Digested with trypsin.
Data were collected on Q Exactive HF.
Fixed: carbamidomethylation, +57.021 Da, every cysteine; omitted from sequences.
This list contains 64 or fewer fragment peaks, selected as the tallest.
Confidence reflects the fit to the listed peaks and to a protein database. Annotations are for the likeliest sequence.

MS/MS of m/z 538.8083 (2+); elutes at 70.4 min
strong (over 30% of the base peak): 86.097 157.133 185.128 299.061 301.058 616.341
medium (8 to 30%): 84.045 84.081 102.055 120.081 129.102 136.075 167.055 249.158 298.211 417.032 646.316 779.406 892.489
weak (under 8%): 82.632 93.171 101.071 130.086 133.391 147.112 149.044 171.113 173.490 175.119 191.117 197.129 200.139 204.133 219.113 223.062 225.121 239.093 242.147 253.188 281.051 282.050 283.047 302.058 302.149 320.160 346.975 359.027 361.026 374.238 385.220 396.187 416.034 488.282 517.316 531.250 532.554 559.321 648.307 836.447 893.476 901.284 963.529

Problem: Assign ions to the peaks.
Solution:
84.081 immonium K-NH3
86.097 immonium L/I
129.102 y1-H2O
130.086 y1-NH3
136.075 immonium Y
147.112 y1
157.133 a2
171.113 int(GI)
185.128 b2
204.133 y2
298.211 b3
374.238 y4
488.282 y5
559.321 y6
616.341 y7
779.406 y8
892.489 y9
963.529 y10

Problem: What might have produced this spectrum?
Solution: IALYGANGIGK, almost certain

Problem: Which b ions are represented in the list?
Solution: b2 and b3.